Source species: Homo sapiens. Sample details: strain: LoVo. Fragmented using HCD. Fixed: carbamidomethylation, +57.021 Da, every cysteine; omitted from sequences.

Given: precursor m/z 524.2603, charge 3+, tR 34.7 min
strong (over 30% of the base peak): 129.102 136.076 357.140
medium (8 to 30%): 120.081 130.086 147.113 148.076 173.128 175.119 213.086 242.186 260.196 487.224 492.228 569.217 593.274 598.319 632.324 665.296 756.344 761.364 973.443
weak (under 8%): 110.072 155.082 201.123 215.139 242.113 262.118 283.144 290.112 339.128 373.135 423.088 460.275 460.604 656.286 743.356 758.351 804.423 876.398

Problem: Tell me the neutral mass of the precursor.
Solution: 1569.759 Da, where the mass equals 3 times (m/z − 1.00728).

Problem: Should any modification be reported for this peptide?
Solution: No reportable modification.

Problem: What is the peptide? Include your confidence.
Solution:
* LKPGSDPDEGDEALK [99%]

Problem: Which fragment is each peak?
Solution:
129.10: y1-H2O
130.09: y1-NH3
147.11: y1
242.11: internal PGS
242.19: b2
260.20: y2
357.14: internal PGSD
373.14: internal GDEA
460.28: y4
487.22: y9++
569.22: internal PGSDPD
598.32: b6
632.32: y6
656.29: b13++
665.30: y13++
743.36: y7-H2O
761.36: y7
876.40: y8
973.44: y9